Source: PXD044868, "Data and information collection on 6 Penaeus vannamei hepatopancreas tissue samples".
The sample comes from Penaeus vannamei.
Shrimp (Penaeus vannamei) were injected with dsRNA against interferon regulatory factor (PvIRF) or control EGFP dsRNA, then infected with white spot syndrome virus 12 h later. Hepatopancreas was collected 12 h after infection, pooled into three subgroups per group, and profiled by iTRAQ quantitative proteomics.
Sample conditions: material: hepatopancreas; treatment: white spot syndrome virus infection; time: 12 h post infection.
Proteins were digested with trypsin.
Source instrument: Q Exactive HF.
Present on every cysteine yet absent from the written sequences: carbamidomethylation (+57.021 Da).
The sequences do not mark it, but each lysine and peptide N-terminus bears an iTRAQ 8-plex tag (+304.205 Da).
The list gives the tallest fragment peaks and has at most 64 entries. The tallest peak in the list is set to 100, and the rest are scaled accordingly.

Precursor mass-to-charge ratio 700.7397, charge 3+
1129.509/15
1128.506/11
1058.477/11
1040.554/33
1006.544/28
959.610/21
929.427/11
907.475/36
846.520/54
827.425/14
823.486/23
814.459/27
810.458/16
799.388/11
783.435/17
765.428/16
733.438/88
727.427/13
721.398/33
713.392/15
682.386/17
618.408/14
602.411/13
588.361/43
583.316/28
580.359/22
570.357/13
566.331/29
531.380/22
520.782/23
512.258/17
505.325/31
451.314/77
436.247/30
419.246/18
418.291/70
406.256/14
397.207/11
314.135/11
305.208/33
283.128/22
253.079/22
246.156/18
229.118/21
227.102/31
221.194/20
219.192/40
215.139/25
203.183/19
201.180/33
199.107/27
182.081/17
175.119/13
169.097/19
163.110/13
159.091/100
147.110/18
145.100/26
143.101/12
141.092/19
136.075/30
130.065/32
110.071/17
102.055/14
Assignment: TVLDLLTPESFEK
Confidence: very high, 99%
Next best: none close
PTMs: only the fixed ones; Error: -0.1 ppm; Backbone bonds with an ion: 11 of 12; Protein match: Putative AT-rich interactive domain-containing protein 2 isoform X2 (C7M84_015017, A0A3R7PX34); Location: 254-266; Measured neutral mass: 2099.197 Da; Stretches of unproven order: P8-E9
Annotated peaks: 733.438 = b4, 451.314 = y1, 846.520 = b5, 1040.554 = y6, 505.325 = b2, 814.459 = y4, 520.782 = y6++, 580.359 = y2, 959.610 = b6, 102.055 = imm. E, 406.256 = b1, 618.408 = b3, 727.427 = y3, 314.135 = internal PES